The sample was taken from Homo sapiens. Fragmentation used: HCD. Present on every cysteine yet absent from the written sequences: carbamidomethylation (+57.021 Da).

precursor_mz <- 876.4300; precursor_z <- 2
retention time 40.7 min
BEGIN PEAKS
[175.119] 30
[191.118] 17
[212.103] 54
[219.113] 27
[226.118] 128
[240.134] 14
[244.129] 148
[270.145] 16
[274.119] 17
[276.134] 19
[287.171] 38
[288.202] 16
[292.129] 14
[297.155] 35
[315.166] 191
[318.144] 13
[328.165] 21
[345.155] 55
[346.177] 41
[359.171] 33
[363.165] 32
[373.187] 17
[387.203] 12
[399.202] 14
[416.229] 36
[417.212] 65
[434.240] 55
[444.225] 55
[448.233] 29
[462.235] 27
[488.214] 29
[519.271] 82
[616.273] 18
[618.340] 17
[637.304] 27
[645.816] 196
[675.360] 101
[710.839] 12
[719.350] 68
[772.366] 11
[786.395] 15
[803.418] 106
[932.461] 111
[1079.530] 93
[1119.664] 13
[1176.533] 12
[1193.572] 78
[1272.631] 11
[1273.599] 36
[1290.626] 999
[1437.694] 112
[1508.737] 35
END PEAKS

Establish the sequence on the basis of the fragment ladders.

With m/z 876.4300 and charge 2+, the precursor has a neutral mass of 1750.845 Da.

y series read C-terminus first; origin at water plus a proton (19.018):
y1 175.119: +156.101 = R
y2 288.202: +113.083 = L/I
y3 448.233: +160.031 = C(+57.02)
y4 519.271: +71.038 = A
y5 618.340: +99.069 = V
y6 675.360: +57.020 = G
y7 803.418: +128.058 = Q
y8 932.461: +129.043 = E
y9 1079.530: +147.069 = F
y10 1193.572: +114.042 = N
y11 1290.626: +97.054 = P
y12 1437.694: +147.068 = F
y13 1508.737: +71.043 = A
Interval from the last y ion to the full peptide (MH+): 243.12 = a gap that may be D + K, or G + W, or R + S (this step gives no order)

Series: b; read from: N-terminus; start: a proton (1.007):
b ion 244.129: +243.122 = a gap that may be D + K, or R + S (this step gives no order)
b ion 315.166: +71.037 = A
b ion 462.235: +147.069 = F

These singly charged ions give only part of the sequence: [243.122]AFPNFEQGVACLR. Any L could be I.

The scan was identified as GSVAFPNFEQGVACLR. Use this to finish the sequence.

- GSV: calculated 243.122, observed 243.122
Its calculated mass is 1750.846 Da, and the precursor gives 1750.845.

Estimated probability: 99%
Peak assignments:
| m/z | ion |
|---|---|
| 175.12 | y1 |
| 191.12 | internal AF-CO |
| 212.10 | internal PN |
| 219.11 | internal AF |
| 226.12 | b3-H2O |
| 244.13 | b3 |
| 287.17 | a4 |
| 288.20 | y2 |
| 297.16 | b4-H2O |
| 315.17 | b4 |
| 359.17 | internal FPN |
| 434.24 | a5 |
| 444.23 | b5-H2O |
| 448.23 | y3 |
| 462.24 | b5 |
| 488.21 | internal PNFE |
| 519.27 | y4 |
| 616.27 | internal PNFEQ |
| 618.34 | y5 |
| 637.30 | y11-NH3++ |
| 645.82 | y11++ |
| 675.36 | y6 |
| 710.84 | y12-NH3++ |
| 719.35 | y12++ |
| 786.40 | y7-NH3 |
| 803.42 | y7 |
| 932.46 | y8 |
| 1079.53 | y9 |
| 1193.57 | y10 |
| 1273.60 | y11-NH3 |
| 1290.63 | y11 |
| 1437.69 | y12 |
| 1508.74 | y13 |